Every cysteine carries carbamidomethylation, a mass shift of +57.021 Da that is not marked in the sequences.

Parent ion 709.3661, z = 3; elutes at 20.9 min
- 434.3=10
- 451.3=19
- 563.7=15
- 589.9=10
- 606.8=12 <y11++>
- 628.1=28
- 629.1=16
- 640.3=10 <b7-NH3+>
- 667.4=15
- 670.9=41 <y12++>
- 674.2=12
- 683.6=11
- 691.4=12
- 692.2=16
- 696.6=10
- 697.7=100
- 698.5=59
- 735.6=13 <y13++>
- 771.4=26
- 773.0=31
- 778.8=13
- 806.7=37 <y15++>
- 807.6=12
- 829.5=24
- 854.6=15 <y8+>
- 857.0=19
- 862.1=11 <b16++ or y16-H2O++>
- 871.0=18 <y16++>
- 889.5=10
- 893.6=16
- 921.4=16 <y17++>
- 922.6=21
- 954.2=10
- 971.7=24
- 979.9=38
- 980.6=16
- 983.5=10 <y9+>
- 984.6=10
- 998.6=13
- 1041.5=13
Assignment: QGVTEAAEKTKEGVMYVGTK, high, 99%
Elemental formula: C91H152N24O32S
Calculated monoisotopic mass: 2125.0725 Da
Precursor mass error: +1.9 ppm
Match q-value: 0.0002
Protein: Gamma-synuclein (Sncg, Q63544)
Position in protein: 24-43

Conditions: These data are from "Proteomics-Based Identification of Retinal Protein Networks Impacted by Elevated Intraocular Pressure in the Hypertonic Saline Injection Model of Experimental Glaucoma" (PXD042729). Sample from Rattus norvegicus. Conditions of this sample: strain: Brown Norway; material: retina; health: ocular hypertension; treatment: hypertonic saline episcleral vein injection; time: 3 weeks after ocular hypertension. For digestion, trypsin was used. Measured on LTQ Orbitrap Velos. Fragments were measured at unit resolution, so match them within 0.5 m/z.